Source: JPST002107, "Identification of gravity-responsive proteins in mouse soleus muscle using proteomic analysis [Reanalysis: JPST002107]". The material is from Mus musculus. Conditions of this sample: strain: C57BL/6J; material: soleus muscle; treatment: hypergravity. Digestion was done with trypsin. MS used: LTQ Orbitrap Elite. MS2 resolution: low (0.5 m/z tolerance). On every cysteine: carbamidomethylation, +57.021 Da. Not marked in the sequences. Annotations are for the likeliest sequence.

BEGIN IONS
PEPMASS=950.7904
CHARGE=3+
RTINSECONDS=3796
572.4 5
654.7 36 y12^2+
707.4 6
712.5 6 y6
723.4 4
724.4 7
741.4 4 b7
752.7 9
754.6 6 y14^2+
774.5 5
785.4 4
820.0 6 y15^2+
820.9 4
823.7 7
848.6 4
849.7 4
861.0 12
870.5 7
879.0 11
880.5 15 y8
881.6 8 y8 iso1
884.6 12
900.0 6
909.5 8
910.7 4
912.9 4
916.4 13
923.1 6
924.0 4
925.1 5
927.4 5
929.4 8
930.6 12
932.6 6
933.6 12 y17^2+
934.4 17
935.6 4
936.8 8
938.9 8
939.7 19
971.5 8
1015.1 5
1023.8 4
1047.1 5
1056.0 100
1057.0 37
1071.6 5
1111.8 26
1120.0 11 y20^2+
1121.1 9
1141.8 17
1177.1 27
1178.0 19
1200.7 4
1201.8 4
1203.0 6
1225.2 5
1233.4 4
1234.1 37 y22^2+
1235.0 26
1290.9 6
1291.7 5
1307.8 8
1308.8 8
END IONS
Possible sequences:
#1 EAALNNQPM[+15.9949]QVMAEPSNEPAPALFHK | 80%
#2 EAALNNQPMQVM[+15.9949]AEPSNEPAPALFHK | 10%
The peaks do not settle the modification site.
Protein's organism: Mus musculus | Neutral mass: 2849.349 Da